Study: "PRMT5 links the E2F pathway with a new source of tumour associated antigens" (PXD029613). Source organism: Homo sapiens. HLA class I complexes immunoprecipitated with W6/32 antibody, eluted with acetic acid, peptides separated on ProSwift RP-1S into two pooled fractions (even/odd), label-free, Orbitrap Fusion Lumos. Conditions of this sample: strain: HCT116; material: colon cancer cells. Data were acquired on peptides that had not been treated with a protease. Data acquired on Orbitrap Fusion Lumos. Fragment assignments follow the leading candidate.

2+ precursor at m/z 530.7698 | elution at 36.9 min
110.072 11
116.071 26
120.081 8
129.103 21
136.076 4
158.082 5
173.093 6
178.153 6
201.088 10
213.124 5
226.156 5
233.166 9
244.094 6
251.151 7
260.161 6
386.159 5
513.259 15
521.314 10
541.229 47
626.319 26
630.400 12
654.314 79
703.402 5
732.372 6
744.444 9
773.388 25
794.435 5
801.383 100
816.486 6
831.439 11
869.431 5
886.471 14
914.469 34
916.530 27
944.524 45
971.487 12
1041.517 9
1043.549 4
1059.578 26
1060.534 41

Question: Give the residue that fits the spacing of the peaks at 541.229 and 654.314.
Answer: Subtraction gives 113.085, which matches the residue mass of leucine or isoleucine (L/I) (113.084).

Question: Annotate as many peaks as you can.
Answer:
ion	m/z
immonium H	110.072
immonium F	120.081
int(HI)	251.151
y3	260.161
b3-H2O	386.159
b4	541.229
a5	626.319
b5	654.314
a6	773.388
y7	794.435
b6	801.383
a7	886.471
b7	914.469
b8	971.487
precursor	1060.534

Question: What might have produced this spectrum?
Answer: {"HEHHIFLGA": "very high"}

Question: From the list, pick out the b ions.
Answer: b4, b5, b6, b7 and b8.

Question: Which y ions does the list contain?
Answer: y3 and y7.